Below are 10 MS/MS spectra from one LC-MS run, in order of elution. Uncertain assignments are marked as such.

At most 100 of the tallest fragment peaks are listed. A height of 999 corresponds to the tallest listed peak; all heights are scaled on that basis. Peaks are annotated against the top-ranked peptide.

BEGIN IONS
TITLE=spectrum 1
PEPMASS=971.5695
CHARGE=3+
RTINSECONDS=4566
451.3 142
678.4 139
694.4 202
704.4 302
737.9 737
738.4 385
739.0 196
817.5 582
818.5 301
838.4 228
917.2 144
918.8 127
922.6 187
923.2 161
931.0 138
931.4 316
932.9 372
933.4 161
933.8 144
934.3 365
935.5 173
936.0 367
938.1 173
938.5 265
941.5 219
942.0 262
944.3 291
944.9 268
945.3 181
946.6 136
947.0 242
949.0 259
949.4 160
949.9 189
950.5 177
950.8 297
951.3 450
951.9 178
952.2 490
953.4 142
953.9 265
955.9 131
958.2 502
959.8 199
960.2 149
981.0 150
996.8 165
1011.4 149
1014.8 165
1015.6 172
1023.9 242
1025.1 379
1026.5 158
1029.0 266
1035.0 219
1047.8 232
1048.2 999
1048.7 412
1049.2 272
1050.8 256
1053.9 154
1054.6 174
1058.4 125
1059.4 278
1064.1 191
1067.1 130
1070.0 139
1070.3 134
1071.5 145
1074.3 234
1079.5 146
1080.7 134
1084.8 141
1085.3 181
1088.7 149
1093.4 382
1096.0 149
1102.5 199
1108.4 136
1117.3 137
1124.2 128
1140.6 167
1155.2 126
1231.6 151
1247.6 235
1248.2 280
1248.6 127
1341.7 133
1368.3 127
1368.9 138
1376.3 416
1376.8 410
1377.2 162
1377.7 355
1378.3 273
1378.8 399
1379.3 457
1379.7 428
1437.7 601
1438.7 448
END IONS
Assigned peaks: 451.3 [y1 +K(+304.21)], 678.4 [y4 +GGL], 838.4 [y5 +C(+57.02)], 951.3 [y6 +I], 1437.7 [y12], 936.0 [y13^2+ +K(+304.21)], 1048.2 [y15^2+ +PQ], 1247.6 [y19^2+], 704.4 [b4], 817.5 [b5 +L], 737.9 [b8^2+ +PQK(+304.21)], 981.0 [b14^2+], 818.5 [b5 isotope], 1438.7 [y12 isotope]
Candidate: (+304.21)-ITANLPQK(+304.21)PSGGTSIC(+57.02)GGLK(+304.21) selected as M+1
Confidence: likely, 80%
Other candidates: something unlisted (unlikely, 20%)
Measured neutral mass: 2911.687 Da (M+1 peak)

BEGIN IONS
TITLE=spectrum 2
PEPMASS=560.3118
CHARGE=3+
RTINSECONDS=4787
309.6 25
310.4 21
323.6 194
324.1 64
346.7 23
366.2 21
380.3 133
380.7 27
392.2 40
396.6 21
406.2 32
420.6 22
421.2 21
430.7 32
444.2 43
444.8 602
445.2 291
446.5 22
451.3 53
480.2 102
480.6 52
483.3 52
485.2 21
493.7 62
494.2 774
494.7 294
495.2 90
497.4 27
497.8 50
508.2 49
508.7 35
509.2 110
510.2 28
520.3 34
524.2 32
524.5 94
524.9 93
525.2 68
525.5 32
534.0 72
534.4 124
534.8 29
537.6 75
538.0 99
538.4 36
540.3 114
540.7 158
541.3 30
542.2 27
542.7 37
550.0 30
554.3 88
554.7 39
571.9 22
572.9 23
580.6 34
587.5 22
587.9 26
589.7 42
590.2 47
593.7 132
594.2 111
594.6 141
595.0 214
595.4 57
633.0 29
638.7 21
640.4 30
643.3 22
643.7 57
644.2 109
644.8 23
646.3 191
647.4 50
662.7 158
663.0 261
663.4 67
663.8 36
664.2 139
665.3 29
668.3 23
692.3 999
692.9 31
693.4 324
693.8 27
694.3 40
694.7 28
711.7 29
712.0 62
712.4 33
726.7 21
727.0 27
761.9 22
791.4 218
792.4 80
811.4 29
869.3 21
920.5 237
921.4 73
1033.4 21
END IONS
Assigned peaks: 421.2 [y3 +VFR], 692.3 [y6 +PSS], 791.4 [y7 +V], 920.5 [y8 +E], 1033.4 [y9 +L], 509.2 [b2 +(+304.21)-FG], 646.3 [b3 +H], 323.6 [b3^2+], 380.3 [b4^2+ +L], 444.8 [b5^2+ +E], 494.2 [b6^2+ +V], 554.3 [precursor-H2O^3+], 510.2 [b2 isotope], 647.4 [b3 isotope], 792.4 [y7 isotope], 921.4 [y8 isotope]
Candidate: (+304.21)-FGHLEVPSSVFR
Confidence: confident, 99%
Other candidates: n/a
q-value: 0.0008; Measured neutral mass: 1677.914 Da; Order taken from the database: F1-G2, P7-S9, V10-R12

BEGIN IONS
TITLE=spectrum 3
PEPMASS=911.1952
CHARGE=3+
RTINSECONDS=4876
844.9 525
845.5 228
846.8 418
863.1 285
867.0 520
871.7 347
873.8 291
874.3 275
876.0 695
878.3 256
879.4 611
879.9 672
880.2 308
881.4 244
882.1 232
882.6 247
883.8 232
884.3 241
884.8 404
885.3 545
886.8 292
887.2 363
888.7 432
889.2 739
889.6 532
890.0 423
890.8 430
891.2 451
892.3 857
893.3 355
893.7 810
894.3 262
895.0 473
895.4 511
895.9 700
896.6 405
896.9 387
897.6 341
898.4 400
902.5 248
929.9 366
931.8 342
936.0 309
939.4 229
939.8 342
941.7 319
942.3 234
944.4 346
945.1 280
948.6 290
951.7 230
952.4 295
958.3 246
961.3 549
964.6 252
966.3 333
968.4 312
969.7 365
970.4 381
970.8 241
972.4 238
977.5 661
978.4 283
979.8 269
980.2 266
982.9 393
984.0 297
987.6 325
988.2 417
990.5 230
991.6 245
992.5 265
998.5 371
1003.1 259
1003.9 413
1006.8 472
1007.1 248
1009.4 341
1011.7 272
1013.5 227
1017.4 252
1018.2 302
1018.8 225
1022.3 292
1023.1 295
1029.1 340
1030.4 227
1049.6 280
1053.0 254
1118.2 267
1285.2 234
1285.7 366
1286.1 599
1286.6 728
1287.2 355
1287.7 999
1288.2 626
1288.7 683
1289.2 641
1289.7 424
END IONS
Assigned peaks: nothing assigned
Candidate: no confident match
Measured neutral mass: 2730.564 Da

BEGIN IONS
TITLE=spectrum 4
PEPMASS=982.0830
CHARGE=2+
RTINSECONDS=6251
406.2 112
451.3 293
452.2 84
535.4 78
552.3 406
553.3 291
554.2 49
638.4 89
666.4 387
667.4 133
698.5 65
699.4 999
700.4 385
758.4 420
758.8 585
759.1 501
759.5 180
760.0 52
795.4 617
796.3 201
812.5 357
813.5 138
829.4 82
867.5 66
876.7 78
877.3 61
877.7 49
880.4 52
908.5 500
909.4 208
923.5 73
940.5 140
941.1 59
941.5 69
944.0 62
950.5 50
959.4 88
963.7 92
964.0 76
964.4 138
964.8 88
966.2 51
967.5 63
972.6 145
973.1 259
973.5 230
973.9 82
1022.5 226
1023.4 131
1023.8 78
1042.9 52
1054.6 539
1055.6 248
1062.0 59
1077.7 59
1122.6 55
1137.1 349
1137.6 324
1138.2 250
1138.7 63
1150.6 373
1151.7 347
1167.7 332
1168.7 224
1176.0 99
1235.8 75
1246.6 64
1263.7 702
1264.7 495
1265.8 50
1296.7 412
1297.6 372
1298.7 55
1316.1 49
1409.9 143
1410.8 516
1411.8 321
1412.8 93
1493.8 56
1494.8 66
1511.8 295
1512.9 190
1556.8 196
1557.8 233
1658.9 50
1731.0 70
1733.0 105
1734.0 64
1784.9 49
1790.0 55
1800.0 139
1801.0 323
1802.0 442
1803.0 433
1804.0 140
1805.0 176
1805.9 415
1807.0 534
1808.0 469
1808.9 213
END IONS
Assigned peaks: 451.3 [y1 +K(+304.21)], 552.3 [y2 +T], 699.4 [y3 +F], 812.5 [y4 +I], 940.5 [y5 +Q], 1054.6 [y6 +N], 1167.7 [y7 +I], 1296.7 [y8 +E], 1409.9 [y9 +I], 1556.8 [y10 +F], 406.2 [b1 +(+304.21)-T], 553.3 [b2 +F], 666.4 [b3 +I], 795.4 [b4 +E], 908.5 [b5 +I], 1022.5 [b6 +N], 1150.6 [b7 +Q], 1263.7 [b8 +I], 1410.8 [b9 +F], 1511.8 [b10 +T], 923.5 [y5-NH3], 1246.6 [b8-NH3], 1493.8 [b10-H2O], 1494.8 [b10-NH3], 638.4 [a3], 1122.6 [a7], 1235.8 [a8], 972.6 [precursor-H2O^2+], 973.5 [precursor-NH3^2+], 452.2 [y1 isotope], 554.2 [b2 isotope], 667.4 [b3 isotope], 700.4 [y3 isotope], 796.3 [b4 isotope], 813.5 [y4 isotope], 909.4 [b5 isotope], 1023.4 [b6 isotope], 1055.6 [y6 isotope], 1168.7 [y7 isotope], 1264.7 [b8 isotope], 1297.6 [y8 isotope], 1411.8 [b9 isotope], 1512.9 [b10 isotope], 1557.8 [y10 isotope]
Candidate: (+304.21)-TFIEINQIFTK(+304.21) selected as M+1
Confidence: confident, 99%
Other candidates: n/a
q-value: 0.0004; Measured neutral mass: 1962.151 Da (M+1 peak); Order taken from the database: none

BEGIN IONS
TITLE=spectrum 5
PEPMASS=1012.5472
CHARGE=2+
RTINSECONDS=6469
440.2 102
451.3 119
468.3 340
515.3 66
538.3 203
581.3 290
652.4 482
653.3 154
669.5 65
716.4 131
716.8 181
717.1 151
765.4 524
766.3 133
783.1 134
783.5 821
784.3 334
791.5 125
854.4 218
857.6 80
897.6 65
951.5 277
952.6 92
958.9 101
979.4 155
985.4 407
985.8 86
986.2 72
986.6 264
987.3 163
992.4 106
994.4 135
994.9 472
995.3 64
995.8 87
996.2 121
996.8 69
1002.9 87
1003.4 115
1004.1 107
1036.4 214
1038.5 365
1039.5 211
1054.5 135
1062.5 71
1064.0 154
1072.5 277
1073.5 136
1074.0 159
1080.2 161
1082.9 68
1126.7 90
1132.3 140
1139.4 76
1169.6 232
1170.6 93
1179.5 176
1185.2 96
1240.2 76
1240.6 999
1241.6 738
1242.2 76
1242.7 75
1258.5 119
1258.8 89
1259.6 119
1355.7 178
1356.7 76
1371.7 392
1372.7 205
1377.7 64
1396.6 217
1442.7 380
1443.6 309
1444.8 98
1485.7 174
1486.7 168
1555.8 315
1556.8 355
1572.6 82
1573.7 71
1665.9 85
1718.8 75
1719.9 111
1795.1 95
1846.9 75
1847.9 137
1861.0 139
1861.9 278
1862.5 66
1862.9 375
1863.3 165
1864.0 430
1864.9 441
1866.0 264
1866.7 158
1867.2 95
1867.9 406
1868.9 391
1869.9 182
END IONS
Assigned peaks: 451.3 [y1 +K(+304.21)], 538.3 [y2 +S], 652.4 [y3 +N], 765.4 [y4 +L], 951.5 [y5 +W], 1038.5 [y6 +S], 1169.6 [y7 +M], 1240.6 [y8 +A], 1355.7 [y9 +D], 1442.7 [y10 +S], 1555.8 [y11 +I], 468.3 [b1 +(+304.21)-Y], 581.3 [b2 +I], 783.5 [b4 +SD], 854.4 [b5 +A], 985.4 [b6 +M], 1072.5 [b7 +S], 1258.5 [b8 +W], 1371.7 [b9 +L], 1485.7 [b10 +N], 1572.6 [b11 +S], 669.5 [y9-H2O^2+], 1054.5 [b7-H2O], 440.2 [a1], 1002.9 [precursor-H2O^2+], 653.3 [y3 isotope], 766.3 [y4 isotope], 784.3 [b4 isotope], 952.6 [y5 isotope], 1039.5 [y6 isotope], 1073.5 [b7 isotope], 1170.6 [y7 isotope], 1241.6 [y8 isotope], 1356.7 [y9 isotope], 1372.7 [b9 isotope], 1443.6 [y10 isotope], 1486.7 [b10 isotope], 1556.8 [y11 isotope], 1573.7 [b11 isotope]
Candidate: (+304.21)-YISDAMSWLNSK(+304.21) selected as M+1
Confidence: confident, 99%
Other candidates: n/a
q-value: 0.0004; Measured neutral mass: 2023.080 Da (M+1 peak); Order taken from the database: none

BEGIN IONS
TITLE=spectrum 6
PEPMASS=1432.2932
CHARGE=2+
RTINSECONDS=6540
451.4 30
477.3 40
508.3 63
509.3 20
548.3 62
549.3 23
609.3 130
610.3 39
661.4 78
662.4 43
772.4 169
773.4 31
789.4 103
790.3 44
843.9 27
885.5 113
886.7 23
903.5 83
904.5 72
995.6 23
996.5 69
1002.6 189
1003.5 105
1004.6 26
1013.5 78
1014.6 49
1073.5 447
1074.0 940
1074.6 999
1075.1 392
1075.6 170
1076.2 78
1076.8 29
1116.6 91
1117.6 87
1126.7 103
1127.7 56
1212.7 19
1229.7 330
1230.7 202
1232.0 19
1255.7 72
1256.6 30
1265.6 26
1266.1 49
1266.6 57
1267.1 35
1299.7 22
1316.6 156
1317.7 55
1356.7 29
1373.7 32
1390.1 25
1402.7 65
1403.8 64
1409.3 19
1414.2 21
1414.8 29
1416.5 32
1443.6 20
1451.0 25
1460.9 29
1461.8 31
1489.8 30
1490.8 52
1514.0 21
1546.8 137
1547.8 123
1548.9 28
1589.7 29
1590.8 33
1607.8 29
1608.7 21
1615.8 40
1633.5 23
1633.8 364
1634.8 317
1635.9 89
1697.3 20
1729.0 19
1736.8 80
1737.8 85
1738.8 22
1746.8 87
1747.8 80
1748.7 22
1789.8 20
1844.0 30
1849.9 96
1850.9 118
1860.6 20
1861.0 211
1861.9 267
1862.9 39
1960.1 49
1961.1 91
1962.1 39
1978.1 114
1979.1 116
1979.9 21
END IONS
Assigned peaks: 451.4 [y1 +K(+304.21)], 508.3 [y2 +G], 609.3 [y3 +T], 1013.5 [y6 +QLY], 1126.7 [y7 +L], 1255.7 [y8 +E], 1402.7 [y9 +F], 1489.8 [y10 +S], 1546.8 [y11 +G], 1633.8 [y12 +S], 1746.8 [y13 +I], 1861.0 [y14 +N], 477.3 [b2 +(+304.21)-TA], 548.3 [b3 +A], 661.4 [b4 +L], 789.4 [b5 +Q], 903.5 [b6 +N], 1002.6 [b7 +V], 1116.6 [b8 +N], 1229.7 [b9 +I], 1316.6 [b10 +S], 1373.7 [b11 +G], 1460.9 [b12 +S], 1607.8 [b13 +F], 1736.8 [b14 +E], 1849.9 [b15 +L], 1978.1 [b16 +Q], 995.6 [y6-H2O], 996.5 [y6-NH3], 1615.8 [y12-H2O], 1729.0 [y13-H2O], 1844.0 [y14-NH3], 1212.7 [b9-NH3], 1299.7 [b10-NH3], 1356.7 [b11-NH3], 1590.8 [b13-NH3], 1961.1 [b16-NH3], 772.4 [y4 or b5-NH3], 885.5 [y5 or b6-H2O], 509.3 [y2 isotope], 549.3 [b3 isotope], 610.3 [y3 isotope], 662.4 [b4 isotope], 790.3 [b5 isotope], 1003.5 [b7 isotope], 1014.6 [y6 isotope], 1127.7 [y7 isotope], 1230.7 [b9 isotope], 1256.6 [y8 isotope], 1317.7 [b10 isotope], 1403.8 [y9 isotope], 1461.8 [b12 isotope], 1547.8 [y11 isotope], 1608.7 [b13 isotope], 1634.8 [y12 isotope], 1737.8 [b14 isotope], 1747.8 [y13 isotope], 1850.9 [b15 isotope], 1861.9 [y14 isotope], 1962.1 [b16-NH3 isotope], 1979.1 [b16 isotope]
Candidate: (+304.21)-TAALQNVNISGSFELQLYTGK(+304.21) selected as M+1
Confidence: likely, 75%
Other candidates: (+304.21)-TAALQN(+0.98)VNISGSFELQLYTGK(+304.21) (unlikely, 5%); something unlisted (unlikely, 20%)
Measured neutral mass: 2862.572 Da (M+1 peak)

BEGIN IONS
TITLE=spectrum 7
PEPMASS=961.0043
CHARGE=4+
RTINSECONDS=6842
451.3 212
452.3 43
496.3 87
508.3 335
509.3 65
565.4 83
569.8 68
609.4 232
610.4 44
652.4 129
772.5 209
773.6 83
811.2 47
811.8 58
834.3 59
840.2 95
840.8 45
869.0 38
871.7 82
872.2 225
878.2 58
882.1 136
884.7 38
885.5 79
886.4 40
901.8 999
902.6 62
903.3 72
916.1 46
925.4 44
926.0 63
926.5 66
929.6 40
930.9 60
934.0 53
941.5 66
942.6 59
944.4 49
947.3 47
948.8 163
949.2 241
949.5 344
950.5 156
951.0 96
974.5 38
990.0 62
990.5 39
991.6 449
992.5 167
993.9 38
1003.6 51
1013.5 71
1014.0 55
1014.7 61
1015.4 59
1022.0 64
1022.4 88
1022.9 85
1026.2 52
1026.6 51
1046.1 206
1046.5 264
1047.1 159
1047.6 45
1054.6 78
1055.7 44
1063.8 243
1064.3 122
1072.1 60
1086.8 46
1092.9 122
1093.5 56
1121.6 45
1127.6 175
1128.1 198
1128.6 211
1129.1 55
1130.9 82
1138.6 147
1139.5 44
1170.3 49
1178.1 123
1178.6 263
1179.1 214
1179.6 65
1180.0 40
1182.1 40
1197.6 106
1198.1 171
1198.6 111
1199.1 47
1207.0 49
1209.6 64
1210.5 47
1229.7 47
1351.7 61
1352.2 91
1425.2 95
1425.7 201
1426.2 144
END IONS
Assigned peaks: 451.3 [y1 +K(+304.21)], 565.4 [y2 +N], 652.4 [y3 +S], 991.6 [y6 +PEL], 496.3 [y6^2+], 1209.6 [y8 +AF], 1351.7 [b8], 949.2 [b13^2+], 1022.4 [b14^2+ +F], 1352.2 [b20^2+], 901.8 [b20^3+], 1425.7 [b21^2+ +F], 951.0 [b21^3+], 1092.9 [y25^3+ or b25^3+], 1130.9 [y26^3+ or b26^3+], 1138.6 [y7 or y17^2+], 992.5 [y6 isotope], 1210.5 [y8 isotope]
Candidate: (+304.21)-FNVLHWHIVDDQ(+0.98)SFPYQSIAFPELSNK(+304.21)
Confidence: unlikely, 35%
Other candidates: (+304.21)-FNVLHWHIVDDQSFPYQ(+0.98)SIAFPELSNK(+304.21) (unlikely, 30%); (+304.21)-FNVLHWHIVDDQSFPYQSIAFPELSNK(+304.21) selected as M+1 (unlikely, 15%); (+304.21)-FN(+0.98)VLHWHIVDDQSFPYQSIAFPELSNK(+304.21) (unlikely, 10%)
Measured neutral mass: 3839.988 Da

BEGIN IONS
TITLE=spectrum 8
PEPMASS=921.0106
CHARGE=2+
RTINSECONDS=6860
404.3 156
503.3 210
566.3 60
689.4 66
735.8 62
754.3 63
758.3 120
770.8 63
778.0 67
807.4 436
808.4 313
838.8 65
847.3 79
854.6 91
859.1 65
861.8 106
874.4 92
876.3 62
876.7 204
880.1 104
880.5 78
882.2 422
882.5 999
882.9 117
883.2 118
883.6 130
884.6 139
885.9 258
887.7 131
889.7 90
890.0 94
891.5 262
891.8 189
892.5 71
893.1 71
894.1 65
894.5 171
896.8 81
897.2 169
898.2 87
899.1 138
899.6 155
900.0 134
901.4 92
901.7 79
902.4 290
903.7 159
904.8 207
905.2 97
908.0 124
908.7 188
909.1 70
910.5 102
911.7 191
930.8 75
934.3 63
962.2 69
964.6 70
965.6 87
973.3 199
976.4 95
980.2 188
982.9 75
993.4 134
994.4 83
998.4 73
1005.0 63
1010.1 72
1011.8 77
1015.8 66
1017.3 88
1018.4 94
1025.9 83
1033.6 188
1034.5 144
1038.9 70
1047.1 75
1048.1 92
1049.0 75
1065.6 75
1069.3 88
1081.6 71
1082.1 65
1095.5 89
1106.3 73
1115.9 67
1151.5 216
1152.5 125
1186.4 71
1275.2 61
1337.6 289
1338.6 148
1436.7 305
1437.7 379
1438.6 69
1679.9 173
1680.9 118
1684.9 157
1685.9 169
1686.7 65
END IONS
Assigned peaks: 807.4 [y7], 993.4 [y9 +AD], 1151.5 [y11 +GT], 1337.6 [y12 +W], 1436.7 [y13 +V], 503.3 [b2 +(+304.21)-VV], 689.4 [b3 +W], 1033.6 [b7], 404.3 [b1 or y7^2+], 911.7 [precursor-H2O^2+], 994.4 [y9 isotope], 1034.5 [b7 isotope], 1152.5 [y11 isotope], 1338.6 [y12 isotope]
Candidate: (+304.21)-VVWGTADIMIGFAR selected as M+1
Confidence: possible, 55%
Other candidates: something unlisted (possible, 45%)
Measured neutral mass: 1840.007 Da (M+1 peak)

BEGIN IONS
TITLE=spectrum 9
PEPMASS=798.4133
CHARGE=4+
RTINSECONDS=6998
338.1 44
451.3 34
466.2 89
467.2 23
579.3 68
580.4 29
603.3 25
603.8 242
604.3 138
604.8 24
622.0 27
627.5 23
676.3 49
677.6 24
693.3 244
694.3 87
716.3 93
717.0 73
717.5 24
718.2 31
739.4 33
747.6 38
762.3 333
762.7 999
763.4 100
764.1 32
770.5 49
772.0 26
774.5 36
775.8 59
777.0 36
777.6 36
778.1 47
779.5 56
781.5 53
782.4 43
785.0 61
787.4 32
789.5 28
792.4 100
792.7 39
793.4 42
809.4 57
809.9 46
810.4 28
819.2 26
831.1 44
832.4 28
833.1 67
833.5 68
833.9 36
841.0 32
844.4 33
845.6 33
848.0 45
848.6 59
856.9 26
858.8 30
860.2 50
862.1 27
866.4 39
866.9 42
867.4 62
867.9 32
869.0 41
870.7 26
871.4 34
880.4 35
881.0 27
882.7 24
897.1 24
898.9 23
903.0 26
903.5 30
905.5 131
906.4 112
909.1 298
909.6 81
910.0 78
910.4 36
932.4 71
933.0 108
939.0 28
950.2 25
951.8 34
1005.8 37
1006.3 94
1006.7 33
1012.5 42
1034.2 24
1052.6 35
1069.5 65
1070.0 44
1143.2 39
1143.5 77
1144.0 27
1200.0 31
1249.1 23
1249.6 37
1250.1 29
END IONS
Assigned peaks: 338.1 [y2 +YR], 466.2 [y3 +Q], 579.3 [y4 +L], 693.3 [y5 +N], 792.4 [y6 +V], 905.5 [y7 +L], 1052.6 [y8 +F], 739.4 [b4], 603.8 [b8^2+], 716.3 [b10^2+ +PQ], 933.0 [b13^2+ or y22-H2O^3+], 467.2 [y3 isotope], 580.4 [y4 isotope], 694.3 [y5 isotope]
Candidate: (+304.21)-ALHIPEQLPQWDMC(+57.02)NFLVNLQYR selected as M+1
Confidence: likely, 80%
Other candidates: (+304.21)-ALHIPEQLPQWDMC(+57.02)N(+0.98)FLVNLQYR (unlikely, 15%)
The 1 Da shift has two readings: isotope or deamidation.
Measured neutral mass: 3189.624 Da (M+1 peak)

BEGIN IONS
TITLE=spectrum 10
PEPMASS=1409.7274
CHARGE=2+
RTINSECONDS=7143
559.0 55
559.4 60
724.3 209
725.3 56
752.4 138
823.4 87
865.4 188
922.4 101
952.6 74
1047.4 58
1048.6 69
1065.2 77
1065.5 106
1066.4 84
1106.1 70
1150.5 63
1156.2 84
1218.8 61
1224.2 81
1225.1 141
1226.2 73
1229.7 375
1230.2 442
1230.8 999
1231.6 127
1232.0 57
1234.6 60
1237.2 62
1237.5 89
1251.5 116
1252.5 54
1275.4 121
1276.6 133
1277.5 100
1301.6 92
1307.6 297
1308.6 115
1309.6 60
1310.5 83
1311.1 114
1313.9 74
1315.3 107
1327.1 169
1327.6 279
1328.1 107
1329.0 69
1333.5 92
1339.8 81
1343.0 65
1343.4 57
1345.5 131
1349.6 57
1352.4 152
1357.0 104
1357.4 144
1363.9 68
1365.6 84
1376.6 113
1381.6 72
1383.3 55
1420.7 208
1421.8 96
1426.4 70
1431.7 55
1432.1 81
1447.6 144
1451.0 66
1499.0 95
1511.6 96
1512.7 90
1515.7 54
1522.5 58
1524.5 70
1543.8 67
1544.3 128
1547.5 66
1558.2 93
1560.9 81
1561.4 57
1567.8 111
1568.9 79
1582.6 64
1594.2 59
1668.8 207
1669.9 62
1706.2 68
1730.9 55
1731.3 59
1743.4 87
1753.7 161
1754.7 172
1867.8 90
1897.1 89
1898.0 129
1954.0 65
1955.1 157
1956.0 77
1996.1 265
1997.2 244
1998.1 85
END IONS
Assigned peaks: 724.3 [y6], 823.4 [y7 +V], 922.4 [y8 +V], 1150.5 [y10 +DL], 1251.5 [y11 +T], 1511.6 [y13 +LF], 1582.6 [y14 +A], 1753.7 [y16 +GN], 1954.0 [y18 +SL], 752.4 [b4], 865.4 [b5 +L], 952.6 [b6 +S], 1065.5 [b7 +L], 1307.6 [b10 +GNA], 1420.7 [b11 +L], 1567.8 [b12 +F], 1668.8 [b13 +T], 1897.1 [b15 +DL], 1996.1 [b16 +V], 1234.6 [y11-NH3], 1381.6 [y12-NH3], 1048.6 [b7-NH3], 725.3 [y6 isotope], 1066.4 [b7 isotope], 1252.5 [y11 isotope], 1308.6 [b10 isotope], 1421.8 [b11 isotope], 1512.7 [y13 isotope], 1568.9 [b12 isotope], 1669.9 [b13 isotope], 1754.7 [y16 isotope], 1898.0 [b15 isotope], 1997.2 [b16 isotope]
Candidate: (+304.21)-DGFQLSLGNALFTDLVVDVQDTF
Confidence: confident, 99%
Other candidates: n/a
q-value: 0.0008; Measured neutral mass: 2817.440 Da; Peptide ends: one end was not made by the enzyme; Order taken from the database: D1-Q4, G8-N9, D14-L15, D18-F23

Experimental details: Sample species: Macaca mulatta. Recorded for this sample: run type: fraction series; material: seminal fluid; mixed conditions: pre-THC, moderate THC, heavy THC and post-discontinuation samples plus pooled reference. The protein sample was treated with trypsin for digestion. These spectra were measured on Orbitrap Fusion. Fragments were measured at unit resolution, so match them within 0.5 m/z.